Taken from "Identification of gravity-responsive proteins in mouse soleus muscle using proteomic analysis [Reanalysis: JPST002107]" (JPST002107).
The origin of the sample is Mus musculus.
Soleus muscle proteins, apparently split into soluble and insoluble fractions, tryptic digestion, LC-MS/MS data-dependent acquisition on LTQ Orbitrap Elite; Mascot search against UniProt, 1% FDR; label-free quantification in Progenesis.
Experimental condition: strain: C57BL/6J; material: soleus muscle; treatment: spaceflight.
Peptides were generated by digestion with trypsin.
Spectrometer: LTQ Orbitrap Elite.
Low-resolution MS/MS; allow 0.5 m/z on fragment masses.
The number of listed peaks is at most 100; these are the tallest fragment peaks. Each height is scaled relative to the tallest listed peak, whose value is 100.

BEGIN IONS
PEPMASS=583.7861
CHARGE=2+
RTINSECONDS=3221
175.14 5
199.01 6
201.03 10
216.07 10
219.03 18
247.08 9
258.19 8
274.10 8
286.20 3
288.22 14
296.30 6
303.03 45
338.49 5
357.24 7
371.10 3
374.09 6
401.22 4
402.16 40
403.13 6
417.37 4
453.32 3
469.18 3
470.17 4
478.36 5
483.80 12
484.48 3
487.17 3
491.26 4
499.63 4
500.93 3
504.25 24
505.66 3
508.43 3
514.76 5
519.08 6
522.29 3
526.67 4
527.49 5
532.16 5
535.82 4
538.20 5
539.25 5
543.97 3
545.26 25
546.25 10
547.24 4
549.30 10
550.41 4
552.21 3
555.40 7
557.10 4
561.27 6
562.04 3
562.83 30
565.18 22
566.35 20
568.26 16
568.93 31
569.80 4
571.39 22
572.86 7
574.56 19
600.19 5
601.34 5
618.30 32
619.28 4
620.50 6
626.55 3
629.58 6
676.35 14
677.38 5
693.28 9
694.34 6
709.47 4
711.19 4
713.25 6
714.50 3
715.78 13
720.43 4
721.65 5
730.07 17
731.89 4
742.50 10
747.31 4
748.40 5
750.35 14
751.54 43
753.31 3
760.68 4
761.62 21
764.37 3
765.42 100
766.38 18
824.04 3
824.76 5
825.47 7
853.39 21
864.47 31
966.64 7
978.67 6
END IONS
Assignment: [+57.0215]-MNVFNTEVR (favoured) or M[+57.0215]NVFNTEVR (outside chance)
Protein: Sarcoplasmic/endoplasmic reticulum calcium ATPase 1 (Atp2a1, Q8R429)
Peak labels under the best match: 175.14 = y1, 274.10 = y2, 303.03 = b2, 402.16 = b3, 504.25 = y4, 532.16 = b4-NH3, 549.30 = b4, 550.41 = b4 13C, 618.30 = y5, 619.28 = y5 13C, 764.37 = b6, 765.42 = y6, 766.38 = y6 13C, 864.47 = y7